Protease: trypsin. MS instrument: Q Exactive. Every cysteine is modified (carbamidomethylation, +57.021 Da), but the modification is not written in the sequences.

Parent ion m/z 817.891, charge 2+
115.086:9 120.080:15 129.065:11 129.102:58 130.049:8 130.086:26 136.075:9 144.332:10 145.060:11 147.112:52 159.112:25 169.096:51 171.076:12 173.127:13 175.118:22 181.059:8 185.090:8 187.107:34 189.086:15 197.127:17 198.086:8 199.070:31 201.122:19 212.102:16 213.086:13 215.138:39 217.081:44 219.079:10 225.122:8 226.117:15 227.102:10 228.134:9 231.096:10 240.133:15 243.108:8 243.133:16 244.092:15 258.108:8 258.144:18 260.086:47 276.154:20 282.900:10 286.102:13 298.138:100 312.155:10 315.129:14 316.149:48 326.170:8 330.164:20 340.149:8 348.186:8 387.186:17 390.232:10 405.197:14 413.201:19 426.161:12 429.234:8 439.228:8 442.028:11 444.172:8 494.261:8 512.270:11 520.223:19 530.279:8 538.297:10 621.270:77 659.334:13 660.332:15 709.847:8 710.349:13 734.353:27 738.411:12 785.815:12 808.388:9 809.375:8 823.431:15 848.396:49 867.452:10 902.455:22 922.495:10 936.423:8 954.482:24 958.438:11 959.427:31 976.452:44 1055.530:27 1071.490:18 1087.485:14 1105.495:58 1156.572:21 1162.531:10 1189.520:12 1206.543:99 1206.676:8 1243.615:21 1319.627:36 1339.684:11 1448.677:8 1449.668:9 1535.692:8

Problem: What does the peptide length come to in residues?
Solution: It has 14 residues.

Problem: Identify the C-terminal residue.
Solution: Lysine, i.e. K.

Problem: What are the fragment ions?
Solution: {"y1": 147.112, "y2": 276.154, "y3": 405.197, "y4": 520.223, "y5": 621.270, "y6": 734.353, "y7": 848.396, "y8": 976.452, "y9": 1105.495, "y10": 1206.543, "y11": 1319.627, "y12": 1448.677, "y13": 1535.692, "b2": 187.107, "b3": 316.149, "b4": 429.234, "b5": 530.279, "y1-H2O": 129.102, "y1-NH3": 130.086, "y2-H2O": 258.144, "y3-H2O": 387.186, "y8-H2O": 958.438, "y8-NH3": 959.427, "y9-H2O": 1087.485, "y10-NH3": 1189.520, "b2-H2O": 169.096, "b3-H2O": 298.138, "b5-H2O": 512.270, "a2": 159.112, "precursor-NH3 2+": 809.375, "int(SE-CO)": 189.086, "int(LT-H2O)": 197.127, "int(SE-H2O)": 199.070, "int(TE-H2O)": 213.086, "int(LT)": 215.138, "int(SE)": 217.081, "int(EL-H2O)": 225.122, "int(NI)": 228.134, "int(TE)": 231.096, "int(QN)": 243.108, "int(EL)": 243.133, "int(EQ)": 258.108, "int(SEL-H2O)": 312.155, "int(SEL)": 330.164}

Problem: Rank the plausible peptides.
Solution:
1. VSELTEQNITDEEK	high

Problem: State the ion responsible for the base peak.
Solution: m/z 298.138, ion b3-H2O, the first 3 residues (VSE), charge 1+ after loss of water.